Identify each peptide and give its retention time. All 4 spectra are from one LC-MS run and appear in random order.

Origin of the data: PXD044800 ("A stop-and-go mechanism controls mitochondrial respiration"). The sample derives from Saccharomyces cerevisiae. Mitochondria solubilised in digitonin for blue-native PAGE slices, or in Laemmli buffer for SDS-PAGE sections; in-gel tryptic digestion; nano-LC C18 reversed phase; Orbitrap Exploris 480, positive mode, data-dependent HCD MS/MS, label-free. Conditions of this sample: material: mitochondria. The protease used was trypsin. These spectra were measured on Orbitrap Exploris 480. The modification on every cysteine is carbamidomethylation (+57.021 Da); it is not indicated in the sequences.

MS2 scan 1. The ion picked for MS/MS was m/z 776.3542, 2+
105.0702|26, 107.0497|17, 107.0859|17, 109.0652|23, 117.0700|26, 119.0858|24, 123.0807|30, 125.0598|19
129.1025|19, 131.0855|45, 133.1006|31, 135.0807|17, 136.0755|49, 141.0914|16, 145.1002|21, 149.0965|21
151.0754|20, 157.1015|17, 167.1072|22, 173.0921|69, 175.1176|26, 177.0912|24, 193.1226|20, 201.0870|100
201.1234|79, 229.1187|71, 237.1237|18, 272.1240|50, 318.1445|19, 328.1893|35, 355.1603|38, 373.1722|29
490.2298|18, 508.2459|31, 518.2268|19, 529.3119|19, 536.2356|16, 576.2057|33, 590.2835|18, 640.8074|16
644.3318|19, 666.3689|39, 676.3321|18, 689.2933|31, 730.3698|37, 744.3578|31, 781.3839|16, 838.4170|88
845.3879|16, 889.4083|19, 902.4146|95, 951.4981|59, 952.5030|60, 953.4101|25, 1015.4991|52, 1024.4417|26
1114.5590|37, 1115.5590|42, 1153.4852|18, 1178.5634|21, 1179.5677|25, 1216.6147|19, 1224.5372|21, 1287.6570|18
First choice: DIVAEATYLGDH[Oxidation]TM (prob. 90%); DIVAEATYLGDHTM[Oxidation] (prob. 10%)
Fragment matches (top candidate):
105.0702|26 (none), 107.0497|17 (none), 107.0859|17 (none), 109.0652|23 (none), 117.0700|26 (none), 119.0858|24 (none), 123.0807|30 (none), 125.0598|19 (none)
129.1025|19 (none), 131.0855|45 (none), 133.1006|31 (none), 135.0807|17 (none), 136.0755|49 (imm(Y)), 141.0914|16 (none), 145.1002|21 (none), 149.0965|21 (none)
151.0754|20 (none), 157.1015|17 (none), 167.1072|22 (none), 173.0921|69 (none), 175.1176|26 (none), 177.0912|24 (none), 193.1226|20 (none), 201.0870|100 (none)
201.1234|79 (a2), 229.1187|71 (b2), 237.1237|18 (none), 272.1240|50 (int. AEA), 318.1445|19 (none), 328.1893|35 (b3), 355.1603|38 (none), 373.1722|29 (int. AEAT)
490.2298|18 (none), 508.2459|31 (none), 518.2268|19 (none), 529.3119|19 (none), 536.2356|16 (none), 576.2057|33 (y5), 590.2835|18 (none), 640.8074|16 (none)
644.3318|19 (none), 666.3689|39 (none), 676.3321|18 (none), 689.2933|31 (y6), 730.3698|37 (none), 744.3578|31 (none), 781.3839|16 (none), 838.4170|88 (none)
845.3879|16 (none), 889.4083|19 (none), 902.4146|95 (none), 951.4981|59 (none), 952.5030|60 (none), 953.4101|25 (y8), 1015.4991|52 (b10-H2O), 1024.4417|26 (y9)
1114.5590|37 (none), 1115.5590|42 (none), 1153.4852|18 (y10), 1178.5634|21 (none), 1179.5677|25 (none), 1216.6147|19 (none), 1224.5372|21 (y11), 1287.6570|18 (none)
Eluted at 109.1 min

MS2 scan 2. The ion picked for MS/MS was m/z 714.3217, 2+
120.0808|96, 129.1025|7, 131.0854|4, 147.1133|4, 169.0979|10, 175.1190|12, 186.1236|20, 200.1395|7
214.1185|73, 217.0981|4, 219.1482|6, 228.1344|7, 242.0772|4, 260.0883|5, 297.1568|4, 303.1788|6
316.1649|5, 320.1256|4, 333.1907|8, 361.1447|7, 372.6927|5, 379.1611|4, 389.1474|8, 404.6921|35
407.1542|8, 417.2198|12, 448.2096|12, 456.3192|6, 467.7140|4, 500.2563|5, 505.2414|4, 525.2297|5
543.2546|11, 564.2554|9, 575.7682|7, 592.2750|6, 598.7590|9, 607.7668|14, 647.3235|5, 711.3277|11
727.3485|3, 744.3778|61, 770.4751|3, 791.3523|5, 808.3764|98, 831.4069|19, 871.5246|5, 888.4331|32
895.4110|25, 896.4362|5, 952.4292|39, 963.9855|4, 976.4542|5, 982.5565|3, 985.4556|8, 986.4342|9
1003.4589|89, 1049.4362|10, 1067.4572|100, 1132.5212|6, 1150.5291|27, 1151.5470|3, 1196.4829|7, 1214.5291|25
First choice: GGVFN[Deamidated]GSPFM[Oxidation]NQR (prob. 99%)
Fragment matches:
120.0808|96 (imm(F)), 129.1025|7 (none), 131.0854|4 (none), 147.1133|4 (none), 169.0979|10 (none), 175.1190|12 (y1), 186.1236|20 (a3), 200.1395|7 (none)
214.1185|73 (b3), 217.0981|4 (none), 219.1482|6 (none), 228.1344|7 (none), 242.0772|4 (int. N[Deamidated]GS-H2O), 260.0883|5 (int. N[Deamidated]GS), 297.1568|4 (none), 303.1788|6 (y2)
316.1649|5 (none), 320.1256|4 (int. FN[Deamidated]G), 333.1907|8 (none), 361.1447|7 (none), 372.6927|5 (y6-CH4SO²⁺), 379.1611|4 (none), 389.1474|8 (none), 404.6921|35 (y6²⁺)
407.1542|8 (int. FN[Deamidated]GS), 417.2198|12 (y3), 448.2096|12 (y7²⁺), 456.3192|6 (none), 467.7140|4 (y8-H2O²⁺), 500.2563|5 (y4-CH4SO), 505.2414|4 (none), 525.2297|5 (y9-H2O²⁺)
543.2546|11 (none), 564.2554|9 (y4), 575.7682|7 (y10-CH4SO²⁺), 592.2750|6 (none), 598.7590|9 (y10-H2O²⁺), 607.7668|14 (y10²⁺), 647.3235|5 (y5-CH4SO), 711.3277|11 (y5)
727.3485|3 (none), 744.3778|61 (y6-CH4SO), 770.4751|3 (none), 791.3523|5 (y6-NH3), 808.3764|98 (y6), 831.4069|19 (y7-CH4SO), 871.5246|5 (none), 888.4331|32 (y8-CH4SO)
895.4110|25 (y7), 896.4362|5 (none), 952.4292|39 (y8), 963.9855|4 (none), 976.4542|5 (none), 982.5565|3 (none), 985.4556|8 (none), 986.4342|9 (none)
1003.4589|89 (y9-CH4SO), 1049.4362|10 (none), 1067.4572|100 (y9), 1132.5212|6 (none), 1150.5291|27 (y10-CH4SO), 1151.5470|3 (none), 1196.4829|7 (none), 1214.5291|25 (y10)
Eluted at 91.7 min

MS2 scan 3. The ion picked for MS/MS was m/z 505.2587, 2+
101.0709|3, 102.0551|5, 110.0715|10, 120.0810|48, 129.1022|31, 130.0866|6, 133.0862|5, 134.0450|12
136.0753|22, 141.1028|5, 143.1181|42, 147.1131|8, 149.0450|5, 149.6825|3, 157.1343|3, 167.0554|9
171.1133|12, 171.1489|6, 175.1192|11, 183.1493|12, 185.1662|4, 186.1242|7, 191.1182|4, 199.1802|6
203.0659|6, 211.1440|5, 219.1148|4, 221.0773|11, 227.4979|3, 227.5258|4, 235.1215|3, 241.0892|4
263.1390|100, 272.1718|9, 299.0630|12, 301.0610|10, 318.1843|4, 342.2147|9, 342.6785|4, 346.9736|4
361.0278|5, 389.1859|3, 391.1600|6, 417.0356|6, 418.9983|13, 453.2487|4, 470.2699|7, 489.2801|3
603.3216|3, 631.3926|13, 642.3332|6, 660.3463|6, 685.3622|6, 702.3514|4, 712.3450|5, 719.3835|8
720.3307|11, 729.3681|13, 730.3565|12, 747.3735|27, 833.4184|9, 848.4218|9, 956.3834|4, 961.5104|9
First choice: KGGVFNGSPF (prob. 99%)
Fragment matches:
101.0709|3 (none), 102.0551|5 (none), 110.0715|10 (none), 120.0810|48 (imm(F)), 129.1022|31 (none), 130.0866|6 (none), 133.0862|5 (none), 134.0450|12 (none)
136.0753|22 (none), 141.1028|5 (none), 143.1181|42 (none), 147.1131|8 (none), 149.0450|5 (none), 149.6825|3 (none), 157.1343|3 (none), 167.0554|9 (none)
171.1133|12 (none), 171.1489|6 (none), 175.1192|11 (none), 183.1493|12 (none), 185.1662|4 (none), 186.1242|7 (b2), 191.1182|4 (none), 199.1802|6 (none)
203.0659|6 (none), 211.1440|5 (none), 219.1148|4 (none), 221.0773|11 (none), 227.4979|3 (none), 227.5258|4 (none), 235.1215|3 (none), 241.0892|4 (none)
263.1390|100 (y2), 272.1718|9 (none), 299.0630|12 (none), 301.0610|10 (none), 318.1843|4 (none), 342.2147|9 (b4), 342.6785|4 (none), 346.9736|4 (none)
361.0278|5 (none), 389.1859|3 (y4-H2O), 391.1600|6 (none), 417.0356|6 (none), 418.9983|13 (none), 453.2487|4 (none), 470.2699|7 (none), 489.2801|3 (b5)
603.3216|3 (b6), 631.3926|13 (none), 642.3332|6 (b7-H2O), 660.3463|6 (b7), 685.3622|6 (none), 702.3514|4 (none), 712.3450|5 (none), 719.3835|8 (a8)
720.3307|11 (none), 729.3681|13 (b8-H2O), 730.3565|12 (b8-NH3), 747.3735|27 (b8), 833.4184|9 (none), 848.4218|9 (none), 956.3834|4 (none), 961.5104|9 (none)
Eluted at 96.0 min

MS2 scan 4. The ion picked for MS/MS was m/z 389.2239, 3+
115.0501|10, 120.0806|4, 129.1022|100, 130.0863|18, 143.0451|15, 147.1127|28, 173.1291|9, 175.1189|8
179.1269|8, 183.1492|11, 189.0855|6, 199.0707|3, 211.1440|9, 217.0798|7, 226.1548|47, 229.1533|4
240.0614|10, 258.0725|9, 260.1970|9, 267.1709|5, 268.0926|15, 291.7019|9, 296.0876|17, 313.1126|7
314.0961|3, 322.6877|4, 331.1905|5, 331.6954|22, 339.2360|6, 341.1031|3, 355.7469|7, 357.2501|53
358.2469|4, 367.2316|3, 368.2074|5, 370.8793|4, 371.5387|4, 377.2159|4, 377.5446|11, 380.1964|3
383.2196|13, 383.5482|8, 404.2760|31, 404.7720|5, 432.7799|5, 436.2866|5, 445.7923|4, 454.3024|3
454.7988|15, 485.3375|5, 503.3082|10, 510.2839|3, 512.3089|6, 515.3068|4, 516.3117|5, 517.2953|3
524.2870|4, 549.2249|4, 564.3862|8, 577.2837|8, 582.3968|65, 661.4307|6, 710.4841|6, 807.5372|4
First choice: [Formyl]-NDTPKPKPLK (prob. 85%)
Fragment matches:
115.0501|10 (a1), 120.0806|4 (none), 129.1022|100 (y1-H2O), 130.0863|18 (y1-NH3), 143.0451|15 (b1), 147.1127|28 (y1), 173.1291|9 (none), 175.1189|8 (none)
179.1269|8 (y3²⁺), 183.1492|11 (int. PL-CO), 189.0855|6 (int. DT-CO), 199.0707|3 (int. DT-H2O), 211.1440|9 (int. PL), 217.0798|7 (int. DT), 226.1548|47 (int. PK), 229.1533|4 (none)
240.0614|10 (b2-H2O), 258.0725|9 (b2), 260.1970|9 (y2), 267.1709|5 (none), 268.0926|15 (none), 291.7019|9 (y5²⁺), 296.0876|17 (none), 313.1126|7 (none)
314.0961|3 (none), 322.6877|4 (none), 331.1905|5 (none), 331.6954|22 (none), 339.2360|6 (y3-H2O), 341.1031|3 (b3-H2O), 355.7469|7 (y6²⁺), 357.2501|53 (y3)
358.2469|4 (none), 367.2316|3 (none), 368.2074|5 (none), 370.8793|4 (none), 371.5387|4 (none), 377.2159|4 (none), 377.5446|11 (none), 380.1964|3 (none)
383.2196|13 (p-H2O³⁺), 383.5482|8 (p-NH3³⁺), 404.2760|31 (y7²⁺), 404.7720|5 (none), 432.7799|5 (none), 436.2866|5 (none), 445.7923|4 (y8-H2O²⁺), 454.3024|3 (none)
454.7988|15 (y8²⁺), 485.3375|5 (y4), 503.3082|10 (y9-H2O²⁺), 510.2839|3 (b9²⁺), 512.3089|6 (y9²⁺), 515.3068|4 (none), 516.3117|5 (none), 517.2953|3 (none)
524.2870|4 (none), 549.2249|4 (none), 564.3862|8 (none), 577.2837|8 (none), 582.3968|65 (y5), 661.4307|6 (none), 710.4841|6 (y6), 807.5372|4 (y7)
Eluted at 35.3 min